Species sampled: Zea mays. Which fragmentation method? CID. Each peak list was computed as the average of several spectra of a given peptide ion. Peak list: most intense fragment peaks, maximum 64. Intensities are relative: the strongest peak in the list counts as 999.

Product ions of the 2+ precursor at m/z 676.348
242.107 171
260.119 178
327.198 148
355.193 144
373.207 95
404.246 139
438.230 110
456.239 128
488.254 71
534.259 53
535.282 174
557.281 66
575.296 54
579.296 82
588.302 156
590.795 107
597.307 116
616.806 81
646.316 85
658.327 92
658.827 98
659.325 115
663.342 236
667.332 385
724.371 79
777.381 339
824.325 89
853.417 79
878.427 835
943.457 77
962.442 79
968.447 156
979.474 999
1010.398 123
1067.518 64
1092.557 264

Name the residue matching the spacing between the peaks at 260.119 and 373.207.
Delta = 113.088; match: leucine or isoleucine (L/I) (residue mass 113.084).

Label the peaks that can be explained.
| m/z | ion |
|---|---|
| 404.246 | y4 |
| 535.282 | y5 +M |
| 663.342 | y6 +Q |
| 777.381 | y7 +N |
| 878.427 | y8 +T |
| 979.474 | y9 +T |
| 1092.557 | y10 +L |
| 597.307 | y11++ +T |
| 260.119 | b3 +TGT |
| 373.207 | b4 +L |
| 575.296 | b6 +TT |
| 646.316 | y6-NH3 |
| 962.442 | y9-NH3 |
| 588.302 | y11-H2O++ |
| 616.806 | y12-H2O++ |
| 242.107 | b3-H2O |
| 355.193 | b4-H2O |
| 456.239 | b5-H2O |
| 557.281 | b6-H2O |
| 667.332 | precursor-H2O++ |

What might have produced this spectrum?
TGTLTTNQMSAVK (confident, 99%)

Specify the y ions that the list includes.
y4, y5, y6, y7, y8, y9, y10 and y11.

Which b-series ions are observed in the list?
b3, b4 and b6.

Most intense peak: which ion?
The ion at m/z 979.474 is y9, corresponding to the last 9 residues (TTNQMSAVK), charge 1+.